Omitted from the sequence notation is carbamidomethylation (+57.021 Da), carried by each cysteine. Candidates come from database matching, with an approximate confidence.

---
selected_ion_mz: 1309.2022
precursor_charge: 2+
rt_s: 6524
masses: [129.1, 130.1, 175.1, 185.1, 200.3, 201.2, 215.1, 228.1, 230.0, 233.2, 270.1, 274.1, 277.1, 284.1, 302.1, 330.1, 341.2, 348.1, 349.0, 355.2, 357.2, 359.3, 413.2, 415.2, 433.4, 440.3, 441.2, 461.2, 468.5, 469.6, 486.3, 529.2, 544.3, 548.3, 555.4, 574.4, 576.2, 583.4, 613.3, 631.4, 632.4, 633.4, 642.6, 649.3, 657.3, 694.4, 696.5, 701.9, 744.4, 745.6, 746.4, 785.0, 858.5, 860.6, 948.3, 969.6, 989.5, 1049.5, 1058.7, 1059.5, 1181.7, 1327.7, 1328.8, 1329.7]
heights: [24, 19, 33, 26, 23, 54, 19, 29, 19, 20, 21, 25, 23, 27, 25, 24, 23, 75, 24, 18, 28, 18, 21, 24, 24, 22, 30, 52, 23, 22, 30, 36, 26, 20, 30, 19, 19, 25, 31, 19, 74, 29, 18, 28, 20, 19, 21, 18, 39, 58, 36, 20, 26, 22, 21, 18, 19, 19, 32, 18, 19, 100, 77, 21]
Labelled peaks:
  359.3 y3 +LVK
  632.4 y6 +GTD
  745.6 y7 +L
  858.5 y8 +L
  1058.7 y10 +SL
  1327.7 y13 +PGD
  785.0 y15(2+) +LQ
  201.2 b2 +AE
  348.1 b3 +F
  461.2 b4 +L
  548.3 b5 +S
  649.3 b6 +T
  1049.5 b10
  129.1 y1-H2O
  228.1 y2-H2O
  341.2 y3-H2O
  330.1 b3-H2O
  744.4 b7-H2O
  633.4 y6 iso1
  746.4 y7 iso1
  1059.5 y10 iso1
  1328.8 y13 iso1
ID: AEFLSTLADTLQPGDSLLLGTDLVK - 0.99
PTMs: none
Formula: C117H193N27O40
Precursor mass error: +0.0 ppm
Explained intensity: 47%
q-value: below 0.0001
Species: Mycolicibacterium smegmatis
Precursor neutral mass: 2616.390 Da
Residues the ladder does not order: A1-E2, L7-T10, L11-Q12, P13-D15, S16-L17, G20-D22, L23-K25

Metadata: Origin (species): Mycolicibacterium smegmatis. Recorded for this sample: material: whole cells; medium: Middlebrook 7H9; time: mid-exponential phase (OD600 0.8); genotype: nagA deletion mutant. For digestion, trypsin was used. What were the spectra measured on? Orbitrap Fusion. The fragment scans are low resolution (about ±0.5 m/z).